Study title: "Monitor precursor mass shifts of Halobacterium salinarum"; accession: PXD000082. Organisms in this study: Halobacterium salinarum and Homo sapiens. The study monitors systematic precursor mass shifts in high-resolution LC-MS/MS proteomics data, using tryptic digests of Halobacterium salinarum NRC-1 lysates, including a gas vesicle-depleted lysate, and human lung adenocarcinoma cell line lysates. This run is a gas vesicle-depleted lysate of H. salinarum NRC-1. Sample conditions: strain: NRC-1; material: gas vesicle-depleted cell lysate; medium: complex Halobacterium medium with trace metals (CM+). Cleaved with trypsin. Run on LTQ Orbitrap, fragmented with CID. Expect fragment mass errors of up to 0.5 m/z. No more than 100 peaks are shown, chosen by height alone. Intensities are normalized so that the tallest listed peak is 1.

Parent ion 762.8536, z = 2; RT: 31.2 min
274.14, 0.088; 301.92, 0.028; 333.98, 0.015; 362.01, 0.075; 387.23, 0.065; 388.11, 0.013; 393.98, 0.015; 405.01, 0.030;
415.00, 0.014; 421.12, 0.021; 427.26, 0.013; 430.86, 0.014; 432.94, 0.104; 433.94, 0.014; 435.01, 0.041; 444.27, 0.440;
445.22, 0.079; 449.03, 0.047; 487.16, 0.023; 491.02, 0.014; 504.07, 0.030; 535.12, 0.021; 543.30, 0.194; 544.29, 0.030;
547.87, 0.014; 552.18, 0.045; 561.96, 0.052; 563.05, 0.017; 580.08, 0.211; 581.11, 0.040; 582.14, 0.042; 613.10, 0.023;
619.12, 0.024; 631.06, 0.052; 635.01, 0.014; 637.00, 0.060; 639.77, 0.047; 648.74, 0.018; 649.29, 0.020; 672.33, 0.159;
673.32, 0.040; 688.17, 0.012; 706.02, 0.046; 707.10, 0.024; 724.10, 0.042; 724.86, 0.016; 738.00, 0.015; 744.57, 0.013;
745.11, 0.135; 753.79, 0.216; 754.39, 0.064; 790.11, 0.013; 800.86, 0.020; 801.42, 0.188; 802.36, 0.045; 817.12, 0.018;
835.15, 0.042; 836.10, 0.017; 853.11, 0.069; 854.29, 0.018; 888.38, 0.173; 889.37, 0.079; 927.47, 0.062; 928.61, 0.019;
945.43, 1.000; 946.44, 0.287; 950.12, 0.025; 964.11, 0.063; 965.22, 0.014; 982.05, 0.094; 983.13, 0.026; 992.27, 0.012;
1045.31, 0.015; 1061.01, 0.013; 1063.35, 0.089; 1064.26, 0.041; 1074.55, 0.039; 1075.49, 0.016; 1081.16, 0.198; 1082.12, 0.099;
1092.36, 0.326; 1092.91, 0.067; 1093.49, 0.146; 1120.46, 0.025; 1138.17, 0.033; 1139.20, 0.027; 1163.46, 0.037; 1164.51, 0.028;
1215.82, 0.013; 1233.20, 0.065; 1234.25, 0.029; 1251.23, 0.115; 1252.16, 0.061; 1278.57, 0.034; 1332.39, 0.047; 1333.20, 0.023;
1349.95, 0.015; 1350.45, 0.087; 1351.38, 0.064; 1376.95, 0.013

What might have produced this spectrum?
MDDAFGSEEVGLVR
Posterior probability: 99%

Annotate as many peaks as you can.
mz,ion
274.14,y2
362.01,b3
387.23,y3
388.11,y3 M+1
405.01,a4
432.94,b4
433.94,b4 M+1
444.27,y4
445.22,y4 M+1
543.30,y5
544.29,y5 M+1
552.18,a5
561.96,b5-H2O
563.05,b5-H2O M+1
580.08,b5
581.11,b5 M+1
619.12,b6-H2O
637.00,b6
639.77,y12^2
672.33,y6
673.32,y6 M+1
706.02,b7-H2O
707.10,b7-H2O M+1
724.10,b7
753.79,precursor-H2O^2
801.42,y7
802.36,y7 M+1
835.15,b8-H2O
836.10,b8-H2O M+1
853.11,b8
854.29,b8 M+1
888.38,y8
889.37,y8 M+1
927.47,y9-H2O
928.61,y9-H2O M+1
945.43,y9
946.44,y9 M+1
964.11,b9-H2O
965.22,b9-H2O M+1
982.05,b9
983.13,b9 M+1
1063.35,b10-H2O
1064.26,b10-H2O M+1
1074.55,y10-H2O
1081.16,b10
1082.12,b10 M+1
1092.36,y10
1120.46,b11-H2O
1163.46,y11
1164.51,y11 M+1
1251.23,b12
1252.16,b12 M+1
1278.57,y12
1332.39,b13-H2O
1333.20,b13-H2O M+1
1350.45,b13
1351.38,b13 M+1

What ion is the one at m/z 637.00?
m/z 637.00 is due to b6, that is, the first 6 residues (MDDAFG), charge 1+.

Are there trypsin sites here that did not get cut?
None present.

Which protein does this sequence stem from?
Arginine deiminase (arcA, B0R9X5, Halobacterium salinarum), residues 301 to 314.

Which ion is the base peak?
The identity of the m/z 945.43 peak is y9: the last 9 residues (GSEEVGLVR), charge 1+.